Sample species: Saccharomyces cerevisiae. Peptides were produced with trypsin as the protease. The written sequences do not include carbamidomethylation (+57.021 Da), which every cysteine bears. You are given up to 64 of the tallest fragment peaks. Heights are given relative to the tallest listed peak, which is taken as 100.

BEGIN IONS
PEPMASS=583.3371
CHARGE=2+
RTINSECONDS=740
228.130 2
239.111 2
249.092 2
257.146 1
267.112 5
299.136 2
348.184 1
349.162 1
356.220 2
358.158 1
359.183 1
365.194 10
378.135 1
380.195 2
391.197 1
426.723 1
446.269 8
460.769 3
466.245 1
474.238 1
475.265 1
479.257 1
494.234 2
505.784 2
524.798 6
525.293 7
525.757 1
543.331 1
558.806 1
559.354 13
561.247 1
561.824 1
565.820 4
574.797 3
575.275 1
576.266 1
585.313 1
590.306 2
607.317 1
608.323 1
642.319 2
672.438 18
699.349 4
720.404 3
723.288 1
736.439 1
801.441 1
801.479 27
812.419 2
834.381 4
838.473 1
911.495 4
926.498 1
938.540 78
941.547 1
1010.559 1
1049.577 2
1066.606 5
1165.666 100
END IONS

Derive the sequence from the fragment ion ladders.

The neutral mass is 1164.660 Da for the 2+ precursor at m/z 583.3371.

y ladder from the C-terminus, baseline water + proton = 19.018:
y(n) 446.269: +427.251 = an open gap
y(n) 559.354: +113.085 = L/I
y(n) 672.438: +113.084 = L/I
y(n) 801.479: +129.041 = E
y(n) 938.540: +137.061 = H
y(n) 1066.606: +128.066 = Q
The gap from the last y ion to the whole peptide (MH+) is 99.06, which corresponds to V

b series read N-terminus first; origin at a proton (1.007):
b2 228.130: +227.123 = a gap that may be A + R, or L/I + N, or Q + V (this step gives no order)
b3 365.194: +137.064 = H
b4 494.234: +129.040 = E
b5 607.317: +113.083 = L/I
b6 720.404: +113.087 = L/I
From the final b ion to the full peptide (MH+, water subtracted): 427.25 = an open gap

From these steps alone: VQHELL[gap 427.251]. Leu and Ile weigh the same, so both are written L.

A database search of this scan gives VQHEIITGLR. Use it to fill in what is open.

Gap 427.251 -> TGLR (427.254)
The whole peptide comes to 1164.662 Da, against 1164.660 measured.

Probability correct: 99%
What each peak is:
446.269  y4+
559.354  y5+
672.438  y6+
801.479  y7+
938.540  y8+
1066.606  y9+
228.130  b2+
365.194  b3+
494.234  b4+
607.317  b5+
720.404  b6+
460.769  y8-H2O++
1049.577  y9-NH3+
524.798  y9-H2O++
525.293  y9-NH3++
1165.666  precursor+